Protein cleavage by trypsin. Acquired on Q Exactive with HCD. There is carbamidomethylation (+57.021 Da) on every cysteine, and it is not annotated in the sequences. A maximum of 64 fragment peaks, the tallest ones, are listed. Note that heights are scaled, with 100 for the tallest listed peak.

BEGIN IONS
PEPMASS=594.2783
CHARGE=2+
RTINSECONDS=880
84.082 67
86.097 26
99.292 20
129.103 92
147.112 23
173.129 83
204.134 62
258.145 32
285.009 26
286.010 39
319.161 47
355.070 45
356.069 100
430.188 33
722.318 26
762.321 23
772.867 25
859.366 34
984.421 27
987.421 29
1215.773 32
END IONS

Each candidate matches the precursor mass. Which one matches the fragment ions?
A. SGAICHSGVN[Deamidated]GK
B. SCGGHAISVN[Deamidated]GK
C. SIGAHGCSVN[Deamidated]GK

Choice C (SIGAHGCSVN[Deamidated]GK). Matched ions (b and y): 6 for A, 4 for B and 9 for C.

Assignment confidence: near certain, 99%
Marked peaks:
| m/z | ion |
|---|---|
| 129.103 | y1-H2O |
| 173.129 | a2 |
| 84.082 | Imm-K-NH3 |
| 204.134 | y2 |
| 319.161 | y3 |
| 859.366 | y8 |
| 430.188 | y8²⁺ |
| 258.145 | b3 |
| 987.421 | y10 |
| 984.421 | b10 |
| 722.318 | y7 |
| 86.097 | Imm-L/I |
| 147.112 | y1 |